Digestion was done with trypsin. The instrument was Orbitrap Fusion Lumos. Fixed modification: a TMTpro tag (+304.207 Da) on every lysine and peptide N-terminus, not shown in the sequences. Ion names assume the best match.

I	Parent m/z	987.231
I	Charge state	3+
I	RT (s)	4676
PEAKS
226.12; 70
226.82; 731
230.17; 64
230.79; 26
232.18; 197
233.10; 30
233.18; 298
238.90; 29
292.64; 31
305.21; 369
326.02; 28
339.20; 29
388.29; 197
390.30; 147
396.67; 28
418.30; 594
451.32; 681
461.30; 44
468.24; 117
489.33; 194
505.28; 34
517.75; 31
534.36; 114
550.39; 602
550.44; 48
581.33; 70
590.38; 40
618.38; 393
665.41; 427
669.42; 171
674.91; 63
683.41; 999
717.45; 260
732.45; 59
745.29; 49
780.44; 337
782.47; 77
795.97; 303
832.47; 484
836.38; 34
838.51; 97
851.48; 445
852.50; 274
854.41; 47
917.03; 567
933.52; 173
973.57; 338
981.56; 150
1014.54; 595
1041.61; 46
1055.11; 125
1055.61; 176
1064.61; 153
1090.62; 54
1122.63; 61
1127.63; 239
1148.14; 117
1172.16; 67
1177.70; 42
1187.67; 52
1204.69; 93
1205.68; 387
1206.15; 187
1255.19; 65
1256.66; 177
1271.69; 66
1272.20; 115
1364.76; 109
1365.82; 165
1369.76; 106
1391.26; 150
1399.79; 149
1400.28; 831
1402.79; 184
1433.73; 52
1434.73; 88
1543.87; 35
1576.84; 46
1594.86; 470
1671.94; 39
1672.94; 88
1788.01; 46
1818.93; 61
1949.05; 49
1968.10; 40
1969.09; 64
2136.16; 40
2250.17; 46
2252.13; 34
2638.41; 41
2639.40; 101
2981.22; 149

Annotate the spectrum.
- y1+, 451.32
- y2+, 550.39
- y3+, 665.41
- y4+, 780.44
- y5+, 851.48
- y6+, 1014.54
- y7+, 1127.63
- y8+, 1256.66
- y9+, 1369.76
- y11+, 1594.86
- y13++, 1064.61
- y17++, 1271.69
- b1+, 418.30
- b2+, 489.33
- b3+, 618.38
- b4+, 717.45
- b5+, 832.47
- b6+, 933.52
- b7+, 1365.82
- b7++, 683.41
- b9++, 795.97
- b10++, 852.50
- b11++, 917.03
- b12++, 973.57
- b13++, 1055.11
- b14++, 1090.62
- b15++, 1148.14
- b17++, 1255.19
- y11-H2O+, 1576.84
- y13-H2O++, 1055.61
- a1+, 390.30
- a3+, 590.38
- parent-NH3+++, 981.56
- internal PQ, 226.12
- internal PQL, 339.20
- internal PQLE, 468.24
- internal TK, 534.36
- internal PQLEI, 581.33
- whole tag, 305.21
- y17++ iso1, 1272.20

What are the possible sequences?
LAEVDTKPQLEIYADDVK
Probability correct: 0.99
Other candidates: n/a

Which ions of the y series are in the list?
y1, y2, y3, y4, y5, y6, y7, y8, y9, y11, y13 and y17.